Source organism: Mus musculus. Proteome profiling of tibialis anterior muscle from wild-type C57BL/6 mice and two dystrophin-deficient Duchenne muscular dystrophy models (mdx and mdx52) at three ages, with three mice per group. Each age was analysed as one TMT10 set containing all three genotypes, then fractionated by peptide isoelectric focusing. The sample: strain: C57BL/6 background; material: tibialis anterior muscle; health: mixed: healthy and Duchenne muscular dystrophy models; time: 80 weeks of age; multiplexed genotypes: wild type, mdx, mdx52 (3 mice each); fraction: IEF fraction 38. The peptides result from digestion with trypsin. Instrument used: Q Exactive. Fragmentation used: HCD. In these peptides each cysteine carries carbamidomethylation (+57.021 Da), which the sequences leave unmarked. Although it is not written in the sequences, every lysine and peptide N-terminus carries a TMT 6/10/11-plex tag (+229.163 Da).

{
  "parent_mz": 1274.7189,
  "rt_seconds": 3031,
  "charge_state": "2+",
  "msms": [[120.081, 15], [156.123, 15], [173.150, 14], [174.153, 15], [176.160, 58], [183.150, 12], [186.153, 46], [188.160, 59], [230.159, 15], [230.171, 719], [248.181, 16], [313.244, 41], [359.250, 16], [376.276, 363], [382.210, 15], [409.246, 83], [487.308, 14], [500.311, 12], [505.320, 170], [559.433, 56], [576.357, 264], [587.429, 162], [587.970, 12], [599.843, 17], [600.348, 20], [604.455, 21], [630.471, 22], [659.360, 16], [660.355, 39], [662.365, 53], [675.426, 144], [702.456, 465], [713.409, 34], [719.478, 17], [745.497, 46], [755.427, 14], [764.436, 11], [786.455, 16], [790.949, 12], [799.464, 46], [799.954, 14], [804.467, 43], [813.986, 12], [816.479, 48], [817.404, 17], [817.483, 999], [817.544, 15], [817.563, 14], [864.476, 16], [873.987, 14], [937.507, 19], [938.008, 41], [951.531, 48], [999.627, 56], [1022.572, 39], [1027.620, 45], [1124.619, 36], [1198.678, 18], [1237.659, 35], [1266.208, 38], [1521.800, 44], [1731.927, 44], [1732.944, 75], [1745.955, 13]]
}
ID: KDDPIGNLNTAFEVAEK
Chance of being right: 0.99
Chemical formula: C105[13C]12H189N24[15N]3O35; Calculated mass: 2547.4153 Da; Matched intensity: 79%; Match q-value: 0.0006; From protein: Alpha-actinin-3 (Actn3, O88990); Residues: 211-227; Precursor neutral mass: 2547.423 Da; Stretches of unproven order: P4-I5, G6-N7
Identified fragments:
120.081,immonium F
230.171,whole tag
359.250,y1-NH3
376.276,y1
382.210,internal PIGN
487.308,y2-H2O
505.320,y2
559.433,a1
576.357,y3
587.429,b1
675.426,y4
702.456,b2
713.409,b9(2+)
755.427,b10-NH3(2+)
786.455,y5-H2O
804.467,y5
817.483,b3
864.476,b12-NH3(2+)
937.507,b13(2+)
938.008,b13(2+)+i
951.531,y6
999.627,a5
1022.572,y7
1027.620,b5
1198.678,b7
1237.659,y9
1266.208,prec-NH3(2+)
1521.800,y12